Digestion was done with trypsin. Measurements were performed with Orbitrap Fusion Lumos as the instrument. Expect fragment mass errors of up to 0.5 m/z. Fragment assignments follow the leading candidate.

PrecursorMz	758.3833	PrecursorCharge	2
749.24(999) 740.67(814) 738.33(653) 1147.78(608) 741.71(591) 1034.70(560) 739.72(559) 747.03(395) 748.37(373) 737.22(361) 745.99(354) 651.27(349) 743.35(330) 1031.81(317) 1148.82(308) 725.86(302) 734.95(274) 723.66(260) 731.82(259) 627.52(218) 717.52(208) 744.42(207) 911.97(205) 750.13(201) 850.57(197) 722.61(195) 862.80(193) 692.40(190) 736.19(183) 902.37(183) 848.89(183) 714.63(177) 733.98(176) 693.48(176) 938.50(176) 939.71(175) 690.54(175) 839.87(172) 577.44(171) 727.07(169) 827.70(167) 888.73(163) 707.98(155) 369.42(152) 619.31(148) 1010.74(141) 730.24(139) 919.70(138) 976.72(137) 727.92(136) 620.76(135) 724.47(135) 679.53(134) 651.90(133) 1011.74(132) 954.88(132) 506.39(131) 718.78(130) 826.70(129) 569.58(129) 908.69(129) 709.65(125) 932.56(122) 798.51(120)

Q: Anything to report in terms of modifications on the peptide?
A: No modifications to list.

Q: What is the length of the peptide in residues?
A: Residue count: 14.

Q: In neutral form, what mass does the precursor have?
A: It comes to 1514.752 Da, via (m/z − 1.00728) × 2.

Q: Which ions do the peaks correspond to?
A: {"y4": 506.39, "y5": 619.31, "y6": 690.54, "y13++": 707.98, "precursor-H2O++": 749.24, "y8-NH3": 902.37, "y9": 1034.70, "y10": 1147.78, "y10 13C": 1148.82}

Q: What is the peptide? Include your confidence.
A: TPAVLDNDAIETEK
Conf.: 0.99
Next best: none

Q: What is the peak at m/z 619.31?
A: The peak at m/z 619.31 comes from y5, that is, the last 5 residues (IETEK), charge 1+.

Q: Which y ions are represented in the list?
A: y4, y5, y6, y9, y10 and y13.

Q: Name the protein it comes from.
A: GRAS-family protein (SELMODRAFT_449945, D8RTQ3), residues 281 to 294 (shared; other genes: 1).